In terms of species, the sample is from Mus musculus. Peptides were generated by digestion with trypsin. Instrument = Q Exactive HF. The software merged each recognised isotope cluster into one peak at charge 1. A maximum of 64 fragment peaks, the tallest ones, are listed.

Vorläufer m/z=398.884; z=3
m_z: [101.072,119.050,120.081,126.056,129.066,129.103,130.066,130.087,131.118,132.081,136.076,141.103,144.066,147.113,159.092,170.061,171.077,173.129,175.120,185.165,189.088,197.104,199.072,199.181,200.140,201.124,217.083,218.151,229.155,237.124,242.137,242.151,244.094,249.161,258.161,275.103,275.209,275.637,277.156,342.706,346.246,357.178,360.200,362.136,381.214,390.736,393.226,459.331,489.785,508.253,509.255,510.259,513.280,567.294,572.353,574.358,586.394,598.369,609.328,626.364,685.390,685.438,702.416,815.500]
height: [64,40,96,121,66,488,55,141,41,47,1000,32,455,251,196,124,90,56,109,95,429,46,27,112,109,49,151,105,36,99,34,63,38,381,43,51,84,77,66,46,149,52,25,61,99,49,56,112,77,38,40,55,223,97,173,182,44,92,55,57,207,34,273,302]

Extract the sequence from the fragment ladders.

Precursor m/z = 398.884, charge = 3+, neutral mass = 1193.630 Da.

y ladder from the C-terminus, baseline water + proton = 19.018:
y1 147.113: +128.095 = K
y2 275.209: +128.096 = K
y3 346.246: +71.037 = A
y4 459.331: +113.085 = L/I
y5 574.358: +115.027 = D
y6 702.416: +128.058 = Q
y7 815.500: +113.084 = L/I
Between the last y ion and the whole peptide (MH+): 379.14 = a gap (residues unknown)

Putting the steps together: [379.14 Da]LQDLAKK. This is not a full sequence. L = Leu or Ile.

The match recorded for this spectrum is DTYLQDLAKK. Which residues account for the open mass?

The gap of 379.14 is DTY, calculated 379.138.
Peptide mass: 1193.629 Da (calculated).

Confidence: high, 99%
Identified fragments:
| m/z | ion |
|---|---|
| 101.072 | Q immonium |
| 129.103 | y1-H2O |
| 130.087 | y1-NH3 |
| 136.076 | Y immonium |
| 147.113 | y1 |
| 189.088 | a2 |
| 199.072 | b2-H2O |
| 200.140 | internal-AK |
| 217.083 | b2 |
| 242.151 | internal-LQ |
| 244.094 | internal-QD |
| 249.161 | internal-YL-CO |
| 275.209 | y2 |
| 277.156 | internal-YL |
| 342.706 | y6-H2O(2+) |
| 346.246 | y3 |
| 357.178 | internal-LQD |
| 362.136 | b3-H2O |
| 459.331 | y4 |
| 489.785 | y8(2+) |
| 574.358 | y5 |
| 685.390 | y6-NH3 |
| 702.416 | y6 |
| 815.500 | y7 |